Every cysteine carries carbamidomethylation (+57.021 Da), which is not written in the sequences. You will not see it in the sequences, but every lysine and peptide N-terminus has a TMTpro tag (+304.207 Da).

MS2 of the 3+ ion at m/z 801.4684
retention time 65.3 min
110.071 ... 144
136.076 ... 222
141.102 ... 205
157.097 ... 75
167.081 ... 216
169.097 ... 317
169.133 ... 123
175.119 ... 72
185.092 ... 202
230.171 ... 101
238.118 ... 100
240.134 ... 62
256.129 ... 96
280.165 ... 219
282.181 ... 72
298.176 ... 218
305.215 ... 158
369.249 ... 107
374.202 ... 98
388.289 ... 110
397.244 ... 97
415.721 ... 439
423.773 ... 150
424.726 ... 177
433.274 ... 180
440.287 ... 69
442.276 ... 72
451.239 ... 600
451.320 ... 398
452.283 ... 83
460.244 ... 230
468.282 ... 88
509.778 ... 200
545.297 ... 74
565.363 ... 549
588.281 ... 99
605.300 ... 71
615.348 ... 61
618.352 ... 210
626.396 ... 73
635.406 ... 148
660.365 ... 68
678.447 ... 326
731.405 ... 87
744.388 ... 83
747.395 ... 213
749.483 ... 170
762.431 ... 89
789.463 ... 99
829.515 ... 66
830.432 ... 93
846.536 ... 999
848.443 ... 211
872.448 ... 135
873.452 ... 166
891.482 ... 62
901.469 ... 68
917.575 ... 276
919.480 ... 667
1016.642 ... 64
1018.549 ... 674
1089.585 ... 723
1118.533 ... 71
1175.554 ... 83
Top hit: QGQETAVAPSLVAPALNK
Assignment confidence: 99%
Modifications: only the fixed ones | Chemical formula: C94[13C]14H182N24[15N]4O32 | Precursor mass error: +0.3 ppm | Intensity explained: 66% | Cleavages seen: 14 of 17 | Order not fixed by the main ion series: G2-Q3, P9-L11
Explained peaks: {"y1": 451.320, "y2": 565.363, "y3": 678.447, "y4": 749.483, "y5": 846.536, "y5++": 423.773, "y6": 917.575, "y7": 1016.642, "b1": 433.274, "b3": 618.352, "b4": 747.395, "b5": 848.443, "b6": 919.480, "b7": 1018.549, "b8": 1089.585, "y5-NH3": 829.515, "b5-H2O": 830.432, "b6-H2O": 901.469, "a6": 891.482, "int AP-CO": 141.102, "int PS-CO": 157.097, "int PS-H2O": 167.081, "int AP": 169.097, "int PS": 185.092, "int APS-H2O": 238.118, "int APA": 240.134, "int APS": 256.129, "int PSL-H2O": 280.165, "int PAL": 282.181, "int PSL": 298.176, "int PSLV": 397.244, "int PSLVA": 468.282, "whole tag": 305.215}

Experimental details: The sample is from Homo sapiens. Conditions of this sample: material: cells. Digested with trypsin. The spectra were recorded with HCD fragmentation.